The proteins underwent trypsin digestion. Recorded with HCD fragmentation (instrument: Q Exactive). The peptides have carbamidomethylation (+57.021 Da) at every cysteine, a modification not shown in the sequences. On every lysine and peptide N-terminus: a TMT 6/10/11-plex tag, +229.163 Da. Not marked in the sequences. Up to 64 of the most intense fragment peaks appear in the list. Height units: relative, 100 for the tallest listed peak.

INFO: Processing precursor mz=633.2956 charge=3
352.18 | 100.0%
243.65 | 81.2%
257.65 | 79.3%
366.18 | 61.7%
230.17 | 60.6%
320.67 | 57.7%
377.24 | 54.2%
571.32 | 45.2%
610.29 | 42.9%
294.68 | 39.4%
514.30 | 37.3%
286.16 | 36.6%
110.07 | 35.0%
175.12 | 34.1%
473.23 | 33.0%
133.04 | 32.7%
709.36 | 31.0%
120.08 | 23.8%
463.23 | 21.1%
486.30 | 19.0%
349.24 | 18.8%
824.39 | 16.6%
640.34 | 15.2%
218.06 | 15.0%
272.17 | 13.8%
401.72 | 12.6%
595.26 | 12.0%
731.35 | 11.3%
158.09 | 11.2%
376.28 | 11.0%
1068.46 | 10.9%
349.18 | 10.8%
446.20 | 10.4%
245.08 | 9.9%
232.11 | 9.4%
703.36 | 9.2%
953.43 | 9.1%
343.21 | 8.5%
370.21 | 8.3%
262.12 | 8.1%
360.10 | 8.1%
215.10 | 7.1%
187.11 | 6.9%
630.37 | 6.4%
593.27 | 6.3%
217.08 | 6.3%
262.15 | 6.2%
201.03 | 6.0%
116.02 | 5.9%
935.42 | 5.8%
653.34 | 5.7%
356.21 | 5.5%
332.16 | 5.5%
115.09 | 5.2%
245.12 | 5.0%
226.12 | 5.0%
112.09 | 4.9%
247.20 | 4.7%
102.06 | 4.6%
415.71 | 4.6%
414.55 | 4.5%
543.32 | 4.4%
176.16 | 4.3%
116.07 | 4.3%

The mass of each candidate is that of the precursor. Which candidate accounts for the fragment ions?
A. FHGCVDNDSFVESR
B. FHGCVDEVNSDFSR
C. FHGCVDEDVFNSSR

Answer: C
Matching b and y ions: 13 for A, 14 for B and 19 for C.

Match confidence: secure
Peak annotations:
* 102.06 = imm(E)
* 110.07 = imm(H)
* 112.09 = imm(R-NH3)
* 120.08 = imm(F)
* 133.04 = imm(C(cam))
* 158.09 = y1-NH3
* 175.12 = y1
* 187.11 = int. VD-CO
* 215.10 = int. VD
* 217.08 = int. DE-CO
* 218.06 = int. GC
* 230.17 = tag ion
* 245.08 = int. DE
* 245.12 = y2-NH3
* 257.65 = b2(2+)
* 262.12 = int. FN
* 262.15 = y2
* 286.16 = b3(2+)
* 332.16 = y3-NH3
* 349.18 = y3
* 349.24 = a1
* 360.10 = int. DED
* 366.18 = b4(2+)
* 377.24 = b1
* 415.71 = b5(2+)
* 446.20 = y4-NH3
* 463.23 = y4
* 473.23 = b6(2+)
* 486.30 = a2
* 514.30 = b2
* 543.32 = a3
* 571.32 = b3
* 593.27 = y5-NH3
* 595.26 = b8(2+)
* 610.29 = y5
* 703.36 = a4
* 709.36 = y6
* 731.35 = b4
* 824.39 = y7
* 935.42 = y8-H2O
* 953.43 = y8
* 1068.46 = y9